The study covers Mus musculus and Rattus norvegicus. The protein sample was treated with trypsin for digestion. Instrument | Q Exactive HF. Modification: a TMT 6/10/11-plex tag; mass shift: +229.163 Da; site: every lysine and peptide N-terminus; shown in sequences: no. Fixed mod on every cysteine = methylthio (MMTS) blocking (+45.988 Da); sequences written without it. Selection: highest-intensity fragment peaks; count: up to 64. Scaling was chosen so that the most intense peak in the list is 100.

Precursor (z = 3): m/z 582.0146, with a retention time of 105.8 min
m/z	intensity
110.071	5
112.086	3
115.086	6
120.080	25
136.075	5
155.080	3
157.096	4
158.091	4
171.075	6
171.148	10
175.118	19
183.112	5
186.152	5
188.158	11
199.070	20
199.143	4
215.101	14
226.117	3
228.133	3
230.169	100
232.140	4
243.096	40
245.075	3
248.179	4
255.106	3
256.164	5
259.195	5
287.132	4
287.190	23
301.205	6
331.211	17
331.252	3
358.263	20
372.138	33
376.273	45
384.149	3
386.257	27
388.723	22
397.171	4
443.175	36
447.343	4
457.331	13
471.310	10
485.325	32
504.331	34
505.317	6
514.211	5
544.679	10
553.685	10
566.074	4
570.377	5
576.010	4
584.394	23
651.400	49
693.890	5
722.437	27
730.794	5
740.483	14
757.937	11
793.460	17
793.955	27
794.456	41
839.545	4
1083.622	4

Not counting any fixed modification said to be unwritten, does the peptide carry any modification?
Modifications to report: none.

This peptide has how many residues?
Peptide length = 12 residues.

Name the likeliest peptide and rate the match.
GVVVVGVEDREK
Confidence: 99%
Lower-ranked matches: nothing close

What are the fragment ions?
112.086 [immonium R-NH3], 230.169 [tag ion], 256.164 [int(VVG)], 259.195 [a1], 287.190 [b1], 331.211 [y3^2], 358.263 [a2], 376.273 [y1], 386.257 [b2], 388.723 [y4^2], 457.331 [a3], 485.325 [b3], 505.317 [y2], 576.010 [parent-H2O^3], 584.394 [b4], 740.483 [b6], 839.545 [b7], 1083.622 [b9]

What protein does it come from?
Translational activator of cytochrome c oxidase 1 (Taco1, Q8K0Z7, Mus musculus), residues 184 to 195; the same sequence is also encoded elsewhere (other genes: 1).

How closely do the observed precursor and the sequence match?
Error -4.4 ppm vs. calculated m/z 582.0172.

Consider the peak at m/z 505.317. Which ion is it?
The peak at m/z 505.317 is the ion y2, which here means the last 2 residues (EK), charge 1+.

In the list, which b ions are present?
b1, b2, b3, b4, b6, b7 and b9.